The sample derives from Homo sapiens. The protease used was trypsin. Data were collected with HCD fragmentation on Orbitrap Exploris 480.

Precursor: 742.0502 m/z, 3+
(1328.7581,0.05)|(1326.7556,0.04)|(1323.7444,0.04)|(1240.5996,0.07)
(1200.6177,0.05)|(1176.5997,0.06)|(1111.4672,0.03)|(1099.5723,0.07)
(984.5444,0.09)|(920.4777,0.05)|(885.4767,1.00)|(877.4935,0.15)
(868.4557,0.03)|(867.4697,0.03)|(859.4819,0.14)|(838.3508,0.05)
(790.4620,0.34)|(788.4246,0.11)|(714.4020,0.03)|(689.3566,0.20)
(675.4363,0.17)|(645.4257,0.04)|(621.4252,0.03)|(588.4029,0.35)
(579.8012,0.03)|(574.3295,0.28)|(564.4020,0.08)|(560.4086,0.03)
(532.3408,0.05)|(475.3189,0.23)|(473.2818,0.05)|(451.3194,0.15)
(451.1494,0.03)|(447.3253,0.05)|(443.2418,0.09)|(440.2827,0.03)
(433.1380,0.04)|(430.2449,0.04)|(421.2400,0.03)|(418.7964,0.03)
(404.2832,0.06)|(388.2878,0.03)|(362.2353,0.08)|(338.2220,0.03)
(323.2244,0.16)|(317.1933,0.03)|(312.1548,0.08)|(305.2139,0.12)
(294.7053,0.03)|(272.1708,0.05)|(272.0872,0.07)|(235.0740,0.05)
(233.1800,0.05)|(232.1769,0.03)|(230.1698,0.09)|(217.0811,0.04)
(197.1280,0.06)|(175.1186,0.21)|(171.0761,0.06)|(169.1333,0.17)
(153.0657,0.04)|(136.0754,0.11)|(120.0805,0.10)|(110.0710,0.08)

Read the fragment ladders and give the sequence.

Precursor m/z = 742.0502, charge = 3+, neutral mass = 2223.129 Da.

The y-ion series, read from the C-terminus, with a start of 19.018 (water plus a proton):
y1 175.1186: +156.1008 = R
y3 317.1933: +142.0747 = maybe A + A
y ion 473.2818: +156.0885 = a gap that fits R, or G + V (order open)
y ion 574.3295: +101.0477 = T
y ion 689.3566: +115.0271 = D
y ion 788.4246: +99.0680 = V
y ion 885.4767: +97.0521 = P
y ion 984.5444: +99.0677 = V
y ion 1099.5723: +115.0279 = D
y ion 1200.6177: +101.0454 = T
Beyond the last y ion, up to the whole peptide (MH+): 1023.52 = an open gap

b series, read from the N-terminus, starting from a proton (1.007):
b1 362.2353: +361.2280 = G with the terminal +304.21
b2 475.3189: +113.0836 = L/I
b3 588.4029: +113.0840 = L/I
b4 675.4363: +87.0334 = S
b5 790.4620: +115.0257 = D
b6 877.4935: +87.0315 = S
b ion 1240.5996: +363.1061 = an open gap

b 877.4935 plus y 1200.6177 differs from the neutral mass plus two protons by 147.03 = M(+15.99)

That gives (+304.21)-GLLSDSM(+15.99)TDVPVDT(156.0885 Da)(142.0747 Da)R; these steps do not settle the rest. Leu and Ile weigh the same, so both are written L.

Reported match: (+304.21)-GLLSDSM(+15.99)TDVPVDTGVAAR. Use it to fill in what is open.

156.0885: GV, 156.090 by calculation
142.0747: AA, 142.074 by calculation
The whole peptide comes to 2223.138 Da, against 2223.129 measured.

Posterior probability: 99%
Interpreted peaks:
internal-VP-CO	169.1333
y1+	175.1186
internal-VP	197.1280
internal-TD	217.0811
internal-SM(+15.99)	235.0740
cleaved tag	305.2139
internal-DVP	312.1548
y3+	317.1933
b1+	362.2353
y9++	443.2418
a2+	447.3253
internal-DSM(+15.99)T	451.1494
y5+	473.2818
b2+	475.3189
a3+	560.4086
y6+	574.3295
b3+	588.4029
b4+	675.4363
y7+	689.3566
y8+	788.4246
b5+	790.4620
b6-H2O+	859.4819
y9-H2O+	867.4697
y9-NH3+	868.4557
b6+	877.4935
y9+	885.4767
y10+	984.5444
y11+	1099.5723
b9-CH4SO+	1176.5997
y12+	1200.6177
b9+	1240.5996